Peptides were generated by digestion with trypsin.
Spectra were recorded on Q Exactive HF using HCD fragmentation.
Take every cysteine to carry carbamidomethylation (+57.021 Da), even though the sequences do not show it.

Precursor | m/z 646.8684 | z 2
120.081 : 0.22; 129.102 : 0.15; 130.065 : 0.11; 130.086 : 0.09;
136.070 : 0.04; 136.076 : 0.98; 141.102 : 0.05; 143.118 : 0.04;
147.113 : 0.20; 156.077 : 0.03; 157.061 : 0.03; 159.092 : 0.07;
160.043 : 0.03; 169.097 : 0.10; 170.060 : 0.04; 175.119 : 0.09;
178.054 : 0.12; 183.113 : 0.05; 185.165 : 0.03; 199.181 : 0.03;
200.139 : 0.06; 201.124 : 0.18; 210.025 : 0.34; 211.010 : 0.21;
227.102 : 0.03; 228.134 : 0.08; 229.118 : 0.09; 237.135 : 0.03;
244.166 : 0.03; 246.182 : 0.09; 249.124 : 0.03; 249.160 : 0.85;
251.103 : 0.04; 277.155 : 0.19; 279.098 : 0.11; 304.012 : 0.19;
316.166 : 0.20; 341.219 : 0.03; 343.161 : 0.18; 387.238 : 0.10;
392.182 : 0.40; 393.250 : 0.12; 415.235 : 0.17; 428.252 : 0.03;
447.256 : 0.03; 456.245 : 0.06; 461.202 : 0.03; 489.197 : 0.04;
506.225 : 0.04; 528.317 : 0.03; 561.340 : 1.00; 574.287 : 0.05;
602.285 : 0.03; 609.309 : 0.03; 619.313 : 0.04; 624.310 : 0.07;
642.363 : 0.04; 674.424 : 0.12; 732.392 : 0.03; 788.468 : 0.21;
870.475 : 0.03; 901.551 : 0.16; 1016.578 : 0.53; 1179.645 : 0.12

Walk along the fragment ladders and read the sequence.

Precursor (2+) at m/z 646.8684: neutral mass 1291.722 Da.

The y ions, taken from the C-terminus, build up from water plus a proton (19.018):
y1 147.113: +128.095 = K
y2 246.182: +99.069 = V
y3 393.250: +147.068 = F
y5 561.340: +168.090 = tentatively A + P, order unknown
y6 674.424: +113.084 = L/I
y7 788.468: +114.044 = N
y8 901.551: +113.083 = L/I
y9 1016.578: +115.027 = D
y10 1179.645: +163.067 = Y
Remainder from the last y ion to MH+: 113.08 = L/I

b series | from N-terminus | start H+ (1.007):
b2 277.155: +276.148 = tentatively L/I + Y, order unknown
b3 392.182: +115.027 = D
b5 619.313: +227.131 = tentatively A + R, or L/I + N, or Q + V, order unknown
b6 732.392: +113.079 = L/I

Sequence with mass gaps: LYDLNL{168.090}FVK. Leu and Ile weigh the same, so both are written L.

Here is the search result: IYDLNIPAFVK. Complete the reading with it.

Gap 168.090 -> PA (168.090)
Calculated mass 1291.718 Da; observed 1291.722 Da.

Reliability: near certain, 99%
Fragment ions: 120.081 immonium F, 129.102 y1-H2O+, 130.086 y1-NH3+, 136.076 immonium Y, 141.102 internal-PA-CO, 147.113 y1+, 169.097 internal-PA, 200.139 internal-LN-CO, 201.124 internal-DL-CO, 228.134 internal-LN, 229.118 internal-DL, 246.182 y2+, 249.160 a2+, 251.103 internal-YD-CO, 277.155 b2+, 279.098 internal-YD, 316.166 internal-PAF, 341.219 internal-LNI, 343.161 internal-DLN, 392.182 b3+, 393.250 y3+, 415.235 internal-PAFV, 447.256 y4-NH3+, 456.245 internal-DLNI, 506.225 internal-YDLN, 561.340 y5+, 602.285 b5-NH3+, 619.313 b5+, 674.424 y6+, 732.392 b6+, 788.468 y7+, 901.551 y8+, 1016.578 y9+, 1179.645 y10+